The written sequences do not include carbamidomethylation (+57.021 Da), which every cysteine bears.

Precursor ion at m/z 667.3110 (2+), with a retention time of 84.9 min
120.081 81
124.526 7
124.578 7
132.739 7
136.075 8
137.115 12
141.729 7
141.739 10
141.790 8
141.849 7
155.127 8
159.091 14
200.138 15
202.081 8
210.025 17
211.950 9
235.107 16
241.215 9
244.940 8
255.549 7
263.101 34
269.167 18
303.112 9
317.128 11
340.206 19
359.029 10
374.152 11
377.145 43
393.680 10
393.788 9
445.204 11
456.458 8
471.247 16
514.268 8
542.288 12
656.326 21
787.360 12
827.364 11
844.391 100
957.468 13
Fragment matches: y1 +K[+8.0142] = 155.127; y2 +N = 269.167; y3 +A = 340.206; y4 +M = 471.247; y5 +A = 542.288; y6 +N = 656.326; y7 +M = 787.360; y8 +G = 844.391; y9 +I = 957.468; b2 +FD = 263.101; b3 +N = 377.145; y1-H2O = 137.115; y8-NH3 = 827.364; a2 = 235.107; int. GMN = 303.112; int. MNA = 317.128; imm F = 120.081
Putative IDs:
- FDNIGMNAMANK[+8.0142] (prob. 0.99)
Modifications: a heavy SILAC label on K12 | Formula: C49[13C]6H88N14[15N]2O18S2 | Theoretical neutral mass: 1332.6046 Da | Bond coverage: 10 of 11 | From protein: CCAAT/enhancer-binding protein zeta (CEBPZ, Q03701) | Position in protein: 994-1005 | Taxon: Homo sapiens

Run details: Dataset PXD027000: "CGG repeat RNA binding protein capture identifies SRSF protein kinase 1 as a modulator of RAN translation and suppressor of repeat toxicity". Sample origin: Homo sapiens. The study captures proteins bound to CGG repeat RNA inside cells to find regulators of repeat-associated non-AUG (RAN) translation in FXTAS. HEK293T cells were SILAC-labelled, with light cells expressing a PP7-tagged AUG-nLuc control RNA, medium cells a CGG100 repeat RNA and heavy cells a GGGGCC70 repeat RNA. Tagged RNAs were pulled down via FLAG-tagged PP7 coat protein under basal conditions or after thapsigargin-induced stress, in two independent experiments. The digesting enzyme was trypsin. How were the spectra acquired? On Orbitrap Fusion, using HCD.